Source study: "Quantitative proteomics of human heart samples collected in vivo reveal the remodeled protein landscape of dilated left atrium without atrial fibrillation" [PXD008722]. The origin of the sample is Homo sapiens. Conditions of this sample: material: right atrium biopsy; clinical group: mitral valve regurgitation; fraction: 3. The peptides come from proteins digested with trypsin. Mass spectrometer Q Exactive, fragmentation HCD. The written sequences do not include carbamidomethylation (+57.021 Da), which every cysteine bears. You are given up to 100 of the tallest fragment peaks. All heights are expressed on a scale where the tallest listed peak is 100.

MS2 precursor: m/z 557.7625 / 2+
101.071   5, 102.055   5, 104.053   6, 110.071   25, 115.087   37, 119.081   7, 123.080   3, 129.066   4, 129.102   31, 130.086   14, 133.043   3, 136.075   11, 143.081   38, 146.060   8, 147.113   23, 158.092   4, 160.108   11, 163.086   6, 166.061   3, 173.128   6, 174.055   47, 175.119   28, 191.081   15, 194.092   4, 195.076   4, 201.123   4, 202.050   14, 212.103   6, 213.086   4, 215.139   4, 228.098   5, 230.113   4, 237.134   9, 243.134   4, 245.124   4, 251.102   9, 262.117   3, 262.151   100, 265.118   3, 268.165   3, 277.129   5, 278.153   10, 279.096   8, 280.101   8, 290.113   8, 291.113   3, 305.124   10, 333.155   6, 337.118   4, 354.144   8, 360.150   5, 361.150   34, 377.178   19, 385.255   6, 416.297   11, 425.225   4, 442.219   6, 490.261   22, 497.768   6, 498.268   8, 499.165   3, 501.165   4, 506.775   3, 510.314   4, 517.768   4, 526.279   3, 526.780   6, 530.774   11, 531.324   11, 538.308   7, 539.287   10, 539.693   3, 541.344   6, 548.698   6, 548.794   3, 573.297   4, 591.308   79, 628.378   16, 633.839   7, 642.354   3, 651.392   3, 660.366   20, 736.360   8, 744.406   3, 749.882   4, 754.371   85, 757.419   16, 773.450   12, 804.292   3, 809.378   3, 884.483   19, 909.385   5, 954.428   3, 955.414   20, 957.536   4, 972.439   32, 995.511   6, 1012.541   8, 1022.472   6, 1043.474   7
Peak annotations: 175.12: y1 | 262.15: y2 | 377.18: y3 | 490.26: y4 | 591.31: y5 | 754.37: y6 | 972.44: y7 | 1043.47: y8 | 143.08: b2 | 361.15: b3 | 158.09: y1-NH3 | 245.12: y2-NH3 | 360.15: y3-NH3 | 573.30: y5-H2O | 736.36: y6-H2O | 954.43: y7-H2O | 955.41: y7-NH3 | 115.09: a2 | 333.16: a3 | 215.14: internal TI | 262.12: internal AW[+31.9898]-CO | 265.12: internal YT | 290.11: internal AW[+31.9898] | 136.08: imm Y
ID: AAW[+31.9898]YTIDSR
Estimated confidence: 0.90
Alternatives: none
PTMs: dioxidation on W3
Formula: C49H71N13O17
Precursor error: +1.2 ppm
Matched intensity: 48%
Bonds covered: 8 of 8
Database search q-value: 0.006
Protein: Titin (TTN, Q8WZ42)
Organism: Homo sapiens
Observed mass: 1113.510 Da